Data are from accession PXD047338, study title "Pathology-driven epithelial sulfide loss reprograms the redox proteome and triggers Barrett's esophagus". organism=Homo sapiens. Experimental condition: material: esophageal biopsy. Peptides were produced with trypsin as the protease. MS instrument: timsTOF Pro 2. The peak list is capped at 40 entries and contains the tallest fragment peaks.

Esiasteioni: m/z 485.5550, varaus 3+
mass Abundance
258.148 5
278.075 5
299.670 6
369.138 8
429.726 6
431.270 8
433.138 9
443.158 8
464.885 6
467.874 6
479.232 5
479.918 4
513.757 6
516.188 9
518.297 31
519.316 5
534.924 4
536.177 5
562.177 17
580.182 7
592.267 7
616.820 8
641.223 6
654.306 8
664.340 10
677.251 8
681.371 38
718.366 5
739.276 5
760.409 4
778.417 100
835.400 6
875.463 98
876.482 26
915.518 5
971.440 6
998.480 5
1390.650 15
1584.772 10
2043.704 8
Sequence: M[Oxidation]DSTEPPYSQKR
Match confidence: almost certain
Runners-up: none in contention
Modifications: oxidation on M1; Mass error: -5.2 ppm; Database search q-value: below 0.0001; Precursor neutral mass: 1453.643 Da
Interpreted peaks: y7-NH3 2+ 429.726 | y3 431.270 | b4-H2O 433.138 | b5-CH4SO 516.188 | y4 518.297 | b5-H2O 562.177 | b5 580.182 | y11 2+ 654.306 | y5-NH3 664.340 | b6 677.251 | y5 681.371 | y6-H2O 760.409 | y6 778.417 | y7 875.463